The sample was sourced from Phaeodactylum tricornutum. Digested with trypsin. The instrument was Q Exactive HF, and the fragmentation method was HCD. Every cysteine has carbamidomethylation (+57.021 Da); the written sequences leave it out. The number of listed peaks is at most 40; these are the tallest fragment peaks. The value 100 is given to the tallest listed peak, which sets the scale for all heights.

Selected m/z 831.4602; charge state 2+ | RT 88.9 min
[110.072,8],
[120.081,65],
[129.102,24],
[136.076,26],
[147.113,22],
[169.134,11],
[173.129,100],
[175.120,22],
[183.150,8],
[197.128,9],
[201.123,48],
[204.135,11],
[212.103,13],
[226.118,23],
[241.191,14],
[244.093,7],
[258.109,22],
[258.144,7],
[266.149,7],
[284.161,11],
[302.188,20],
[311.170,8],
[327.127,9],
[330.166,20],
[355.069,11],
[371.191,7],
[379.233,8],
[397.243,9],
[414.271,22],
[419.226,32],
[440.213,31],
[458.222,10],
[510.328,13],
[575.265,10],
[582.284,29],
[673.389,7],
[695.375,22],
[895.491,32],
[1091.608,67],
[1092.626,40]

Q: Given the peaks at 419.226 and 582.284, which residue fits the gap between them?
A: The step is 163.058; tyrosine (Y) has residue mass 163.063 and matches it.

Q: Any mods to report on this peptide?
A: No, none to report.

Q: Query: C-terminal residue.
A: Lysine, i.e. K.

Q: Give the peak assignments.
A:
  129.10 y1-18
  136.08 immonium Y
  147.11 y1
  169.13 internal-PV-28
  173.13 a2
  197.13 internal-PV
  201.12 b2
  204.14 y2
  258.11 internal-EAG
  266.15 internal-PVS-18
  284.16 internal-PVS
  330.17 b3
  371.19 internal-IEAG
  397.24 internal-LPVS
  419.23 y4
  440.21 b5-18
  458.22 b5
  510.33 internal-PVSIL
  582.28 y5
  673.39 internal-PVSILY
  695.38 y6
  895.49 y8
  1091.61 y10

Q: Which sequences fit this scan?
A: SIEAGLPVSILYSQGK
Match confidence: 99%

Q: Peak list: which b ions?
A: b2, b3 and b5.